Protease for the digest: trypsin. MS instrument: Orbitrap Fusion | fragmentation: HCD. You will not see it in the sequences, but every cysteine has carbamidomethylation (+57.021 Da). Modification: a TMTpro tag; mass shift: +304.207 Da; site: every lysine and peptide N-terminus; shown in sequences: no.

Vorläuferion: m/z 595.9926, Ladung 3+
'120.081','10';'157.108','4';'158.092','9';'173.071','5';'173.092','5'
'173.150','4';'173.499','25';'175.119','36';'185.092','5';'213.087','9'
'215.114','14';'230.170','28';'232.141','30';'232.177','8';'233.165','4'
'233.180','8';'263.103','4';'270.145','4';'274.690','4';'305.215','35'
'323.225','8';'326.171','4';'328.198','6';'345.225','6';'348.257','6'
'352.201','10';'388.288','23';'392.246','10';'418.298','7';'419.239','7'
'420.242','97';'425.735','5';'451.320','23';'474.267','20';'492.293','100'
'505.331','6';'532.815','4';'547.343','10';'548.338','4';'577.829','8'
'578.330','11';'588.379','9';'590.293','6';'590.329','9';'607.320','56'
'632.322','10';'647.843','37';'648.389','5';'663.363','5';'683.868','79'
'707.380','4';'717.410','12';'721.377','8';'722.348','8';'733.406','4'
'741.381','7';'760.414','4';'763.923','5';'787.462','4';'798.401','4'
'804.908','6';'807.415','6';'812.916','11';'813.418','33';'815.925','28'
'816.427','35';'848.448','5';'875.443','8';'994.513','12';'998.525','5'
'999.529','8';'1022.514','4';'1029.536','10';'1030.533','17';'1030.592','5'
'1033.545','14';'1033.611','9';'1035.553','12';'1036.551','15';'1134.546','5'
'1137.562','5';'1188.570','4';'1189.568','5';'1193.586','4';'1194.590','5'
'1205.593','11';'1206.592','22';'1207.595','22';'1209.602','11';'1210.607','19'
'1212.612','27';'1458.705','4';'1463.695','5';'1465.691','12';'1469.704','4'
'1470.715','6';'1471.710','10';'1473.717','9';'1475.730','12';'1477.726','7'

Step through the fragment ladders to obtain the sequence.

Precursor m/z 595.9926 at 3+ works out to 1784.956 Da neutral mass.

With water plus a proton (19.018) as the starting point, the y ladder from the C-terminus reads:
y1 175.119: +156.101 = R
y2 232.141: +57.022 = G
y3 345.225: +113.084 = L/I
y4 492.293: +147.068 = F
y5 607.320: +115.027 = D
y6 722.348: +115.028 = D
Remainder from the last y ion to MH+: 1063.62 = a stretch of undetermined residues

The b ions, taken from the N-terminus, build up from a proton (1.007):
b1 420.242: +419.235 = D with the terminal +304.21
b3 632.322: +212.080 = a gap that fits D + P (order open)

Given the precursor mass, the b ion at 632.322 and the y ion at 722.348 break bonds that are 432.30 apart: K(+304.21)

Combined: D[212.080 Da]KDDFLGR. These steps give only the mass of each gap. Each L may be isoleucine.

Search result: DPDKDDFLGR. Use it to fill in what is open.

212.080: PD, 212.080 by calculation
Its calculated mass is 1784.955 Da, and the precursor gives 1784.956.

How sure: 99%
Fragment ions: 175.12 (y1); 232.14 (y2); 345.23 (y3); 492.29 (y4); 607.32 (y5); 722.35 (y6); 577.83 (y7(2+)); 683.87 (y9(2+)); 420.24 (b1); 632.32 (b3); 532.82 (b4(2+)); 590.33 (b5(2+)); 647.84 (b6(2+)); 721.38 (b7(2+)); 157.11 (y1-H2O); 158.09 (y1-NH3); 215.11 (y2-NH3); 328.20 (y3-NH3); 590.29 (y5-NH3); 392.25 (a1); 663.36 (int(DKD)); 760.41 (int(PDKD)); 875.44 (int(PDKDD)); 1022.51 (int(PDKDDF)); 120.08 (F immonium); 305.22 (tag ion); 578.33 (y7(2+) 13C)